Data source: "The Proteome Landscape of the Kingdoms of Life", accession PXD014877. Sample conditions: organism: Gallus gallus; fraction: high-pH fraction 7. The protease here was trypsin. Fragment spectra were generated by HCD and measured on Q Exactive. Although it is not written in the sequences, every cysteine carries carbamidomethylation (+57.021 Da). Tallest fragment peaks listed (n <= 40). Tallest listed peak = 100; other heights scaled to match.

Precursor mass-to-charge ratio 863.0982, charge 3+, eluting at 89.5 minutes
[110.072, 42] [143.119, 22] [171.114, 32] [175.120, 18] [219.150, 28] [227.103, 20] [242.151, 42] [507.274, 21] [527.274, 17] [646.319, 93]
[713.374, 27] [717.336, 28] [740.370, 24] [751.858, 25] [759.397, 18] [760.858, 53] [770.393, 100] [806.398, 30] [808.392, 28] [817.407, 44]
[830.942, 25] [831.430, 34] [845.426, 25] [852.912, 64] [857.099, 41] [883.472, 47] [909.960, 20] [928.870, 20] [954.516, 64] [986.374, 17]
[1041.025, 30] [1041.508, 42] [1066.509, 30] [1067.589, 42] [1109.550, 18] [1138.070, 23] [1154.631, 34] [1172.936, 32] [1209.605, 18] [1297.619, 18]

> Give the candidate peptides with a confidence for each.
AVAAGHSCVTIGGDHSLALGSVSGHAR (prob. 0.99)

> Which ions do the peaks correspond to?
{"110.072": "imm H", "143.119": "a2+", "171.114": "b2+", "175.120": "y1+", "242.151": "b3+", "507.274": "b6+", "527.274": "y5+", "713.374": "y7+", "717.336": "b15++", "751.858": "b16-H2O++", "760.858": "b16++", "770.393": "y8+", "806.398": "y25+++", "808.392": "b17-H2O++", "817.407": "b17++", "852.912": "b18++", "857.099": "precursor-H2O+++", "883.472": "y9+", "954.516": "y10+", "1041.025": "y21++", "1067.589": "y11+", "1109.550": "y22++", "1138.070": "y23++", "1154.631": "y12+"}